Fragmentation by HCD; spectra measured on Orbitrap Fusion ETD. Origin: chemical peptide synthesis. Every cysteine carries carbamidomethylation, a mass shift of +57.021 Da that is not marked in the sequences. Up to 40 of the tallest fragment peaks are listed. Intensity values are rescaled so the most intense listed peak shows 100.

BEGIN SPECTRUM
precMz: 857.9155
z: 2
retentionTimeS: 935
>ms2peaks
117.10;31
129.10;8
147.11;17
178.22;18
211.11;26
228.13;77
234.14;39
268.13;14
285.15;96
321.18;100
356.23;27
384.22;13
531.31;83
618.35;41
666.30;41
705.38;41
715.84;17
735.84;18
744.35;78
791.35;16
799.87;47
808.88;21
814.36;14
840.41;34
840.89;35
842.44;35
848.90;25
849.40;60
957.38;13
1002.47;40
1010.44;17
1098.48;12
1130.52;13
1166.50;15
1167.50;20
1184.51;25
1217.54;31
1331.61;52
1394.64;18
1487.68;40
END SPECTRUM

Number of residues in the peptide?
Its length is 16 residues.

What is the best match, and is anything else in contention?
1) VQGVNSQCHSSPISSK - 99%

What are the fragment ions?
321.18,y3
285.15,b3
531.31,y5
744.35,y14 2+
228.13,b2
849.40,p-NH3 2+
1331.61,y12
799.87,y15-NH3 2+
705.38,y7
618.35,y6
666.30,y12 2+
1002.47,y9
1487.68,y14
234.14,y2
842.44,y8
1217.54,y11
356.23,a4
211.11,b2-NH3
1184.51,b11
848.90,p-H2O 2+
1167.50,b11-NH3
1394.64,b13
735.84,y14-NH3 2+
715.84,y13 2+
147.11,y1
1010.44,b9
1166.50,b11-H2O
268.13,b3-NH3
384.22,b4
1130.52,y10
129.10,y1-H2O

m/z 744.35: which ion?
The peak at m/z 744.35 is assigned to y14 2+, which represents the last 14 residues (GVNSQCHSSPISSK), charge 2+.

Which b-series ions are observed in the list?
b2, b3, b4, b9, b11 and b13.